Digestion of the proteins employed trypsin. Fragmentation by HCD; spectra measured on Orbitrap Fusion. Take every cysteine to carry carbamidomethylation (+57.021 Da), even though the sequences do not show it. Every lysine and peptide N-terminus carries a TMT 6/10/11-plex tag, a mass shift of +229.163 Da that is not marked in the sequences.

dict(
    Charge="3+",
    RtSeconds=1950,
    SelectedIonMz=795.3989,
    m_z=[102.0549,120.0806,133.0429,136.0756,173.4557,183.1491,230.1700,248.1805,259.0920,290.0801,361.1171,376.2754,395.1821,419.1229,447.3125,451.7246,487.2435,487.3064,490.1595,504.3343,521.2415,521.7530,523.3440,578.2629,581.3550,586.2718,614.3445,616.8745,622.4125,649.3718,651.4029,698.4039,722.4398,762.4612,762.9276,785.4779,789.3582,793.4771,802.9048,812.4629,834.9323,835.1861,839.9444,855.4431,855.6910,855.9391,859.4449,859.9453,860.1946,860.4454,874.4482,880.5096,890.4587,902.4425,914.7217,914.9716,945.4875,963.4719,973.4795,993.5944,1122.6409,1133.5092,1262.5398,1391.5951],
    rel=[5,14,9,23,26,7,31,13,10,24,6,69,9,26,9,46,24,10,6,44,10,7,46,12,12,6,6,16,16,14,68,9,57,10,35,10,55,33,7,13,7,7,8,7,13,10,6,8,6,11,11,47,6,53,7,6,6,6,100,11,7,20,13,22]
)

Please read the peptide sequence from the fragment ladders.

Since the precursor at m/z 795.3989 has charge 3+, its neutral mass is 2383.175 Da.

y ladder from the C-terminus, baseline water + proton = 19.018:
y1 376.2754: +357.2576 = K(+229.16)
y2 504.3343: +128.0589 = Q
y3 651.4029: +147.0686 = F
y4 722.4398: +71.0369 = A
y5 793.4771: +71.0373 = A
y6 880.5096: +87.0325 = S
y7 993.5944: +113.0848 = L/I
y8 1122.6409: +129.0465 = E
From the end of the y ladder to the whole peptide (MH+): 1261.54 = residues left unassigned

b series from the N-terminal end, starting value H+ (1.007):
b2 521.2415: +520.2342 = a gap that could be C(+57.02) + M, after taking off the terminal +229.16
b3 578.2629: +57.0214 = G
b5 789.3582: +211.0953 = a gap that could be N + P
b6 902.4425: +113.0843 = L/I
b7 973.4795: +71.0370 = A
b8 1133.5092: +160.0297 = C(+57.02)
b10 1391.5951: +258.0859 = maybe E + E

The complement of y 1122.6409 lies 129.04 from b 1133.5092: E

Partial sequence: <gap 520.2342>G<gap 211.0953>LACEELSAAFQK. L is written for L/I.

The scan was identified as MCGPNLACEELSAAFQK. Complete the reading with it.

520.2342 = [TMT6plex]-MC[Carbamidomethyl] (calculated 520.234)
211.0953 = PN (calculated 211.096)
Calculated mass 2383.174 Da; observed 2383.175 Da.

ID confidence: 0.99
Annotation:
* 376.2754 = y1
* 504.3343 = y2
* 651.4029 = y3
* 722.4398 = y4
* 793.4771 = y5
* 880.5096 = y6
* 993.5944 = y7
* 1122.6409 = y8
* 855.4431 = y13++
* 521.2415 = b2
* 578.2629 = b3
* 789.3582 = b5
* 902.4425 = b6
* 973.4795 = b7
* 1133.5092 = b8
* 1391.5951 = b10
* 487.3064 = y2-NH3
* 874.4482 = a6
* 945.4875 = a7
* 259.0920 = internal EE
* 290.0801 = internal CE
* 361.1171 = internal ACE
* 419.1229 = internal CEE
* 490.1595 = internal ACEE
* 102.0549 = imm. E
* 120.0806 = imm. F
* 133.0429 = imm. C(cam)
* 230.1700 = whole tag
* 855.9391 = y13++ isotope